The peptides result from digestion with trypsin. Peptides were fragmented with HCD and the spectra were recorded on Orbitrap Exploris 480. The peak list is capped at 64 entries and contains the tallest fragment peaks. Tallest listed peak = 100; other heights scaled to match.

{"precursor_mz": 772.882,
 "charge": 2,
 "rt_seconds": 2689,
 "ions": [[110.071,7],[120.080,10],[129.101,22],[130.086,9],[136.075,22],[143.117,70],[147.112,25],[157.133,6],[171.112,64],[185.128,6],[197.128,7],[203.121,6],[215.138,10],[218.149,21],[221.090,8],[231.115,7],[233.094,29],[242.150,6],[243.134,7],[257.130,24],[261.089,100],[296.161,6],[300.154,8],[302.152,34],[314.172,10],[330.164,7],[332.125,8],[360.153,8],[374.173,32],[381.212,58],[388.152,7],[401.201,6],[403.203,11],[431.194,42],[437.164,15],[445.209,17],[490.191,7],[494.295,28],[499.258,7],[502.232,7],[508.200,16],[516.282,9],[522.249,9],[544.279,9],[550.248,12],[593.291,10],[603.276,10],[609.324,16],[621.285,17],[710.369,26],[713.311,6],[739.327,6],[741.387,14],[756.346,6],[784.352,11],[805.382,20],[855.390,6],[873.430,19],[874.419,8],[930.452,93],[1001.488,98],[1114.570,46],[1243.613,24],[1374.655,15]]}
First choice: AVMELAGYTDIYAK (prob. 0.99)
Elemental formula: C70H109N15O22S
Theoretical neutral mass: 1543.7592 Da
Backbone bonds with an ion: 12 of 13
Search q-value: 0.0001
Measured neutral mass: 1543.749 Da
What each peak is:
  261.09 int(ME)
  1001.49 y(9)
  930.45 y(8)
  143.12 a(2)
  171.11 b(2)
  381.21 y(3)
  1114.57 y(10)
  431.19 b(4)
  302.15 b(3)
  374.17 int(MEL)
  233.09 int(ME-28)
  494.30 y(4)
  710.37 y(6)
  147.11 y(1)
  1243.61 y(11)
  136.08 imm Y
  129.10 y(1)-18
  218.15 y(2)
  873.43 y(7)
  445.21 int(MELA)
  609.32 y(5)
  437.16 int(GYTD)
  1374.66 y(12)
  215.14 int(EL-28)
  314.17 int(ELA)
  516.28 a(5)
  130.09 y(1)-17
  544.28 b(5)
  221.09 int(GY)
  231.12 int(VM)
  330.16 int(TDI)
  243.13 int(EL)
  296.16 int(ELA-18)
  242.15 int(LAG)
  185.13 int(LA)
  203.12 int(VM-28)
  157.13 int(LA-28)